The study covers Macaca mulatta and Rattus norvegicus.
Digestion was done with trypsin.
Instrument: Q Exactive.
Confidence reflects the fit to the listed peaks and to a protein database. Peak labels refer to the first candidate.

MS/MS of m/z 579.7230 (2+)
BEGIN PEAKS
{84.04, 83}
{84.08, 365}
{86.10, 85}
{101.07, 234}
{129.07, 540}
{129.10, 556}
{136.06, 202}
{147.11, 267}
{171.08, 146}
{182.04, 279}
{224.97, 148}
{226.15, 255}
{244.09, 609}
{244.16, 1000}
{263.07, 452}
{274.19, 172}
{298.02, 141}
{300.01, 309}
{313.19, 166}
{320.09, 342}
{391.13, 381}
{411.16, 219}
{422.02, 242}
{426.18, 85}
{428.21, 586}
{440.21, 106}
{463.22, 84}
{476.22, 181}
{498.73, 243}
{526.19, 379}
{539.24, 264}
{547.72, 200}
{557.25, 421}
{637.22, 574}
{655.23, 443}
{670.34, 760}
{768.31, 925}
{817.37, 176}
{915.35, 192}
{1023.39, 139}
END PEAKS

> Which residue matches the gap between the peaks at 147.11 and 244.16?
A gap of 97.05 fits proline (P), residue mass 97.05.

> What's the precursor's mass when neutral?
Applying (m/z − 1.00728) × 2 yields 1157.431 Da.

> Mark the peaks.
imm E-H2O (84.04), imm K-NH3 (84.08), imm L/I (86.10), a2 (101.07), b2 (129.07), y1-H2O (129.10), y1 (147.11), y2-H2O (226.15), b3 (244.09), y2 (244.16), internal DM(ox) (263.07), y3-H3PO4 (313.19), internal GDM(ox) (320.09), b4 (391.13), y3 (411.16), y4-H3PO4 (428.21), y4 (526.19), prec-CH4SO 2+ (547.72), y5-H3PO4 (557.25), y5-H2O (637.22), y5 (655.23), y6-H3PO4 (670.34), y6 (768.31), y7-H3PO4 (817.37), y7 (915.35)

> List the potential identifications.
AGDM(ox)LEDS(ph)PK, probability 0.99

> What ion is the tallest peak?
The signal at m/z 244.16 is annotated y2: the last 2 residues (PK), charge 1+.

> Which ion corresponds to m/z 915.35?
For m/z 915.35, the assignment is y7: the last 7 residues (MLEDSPK), charge 1+.

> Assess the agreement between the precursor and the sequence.
That is an error of +0.2 ppm, since the calculated m/z is 579.7229.

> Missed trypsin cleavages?
None were missed.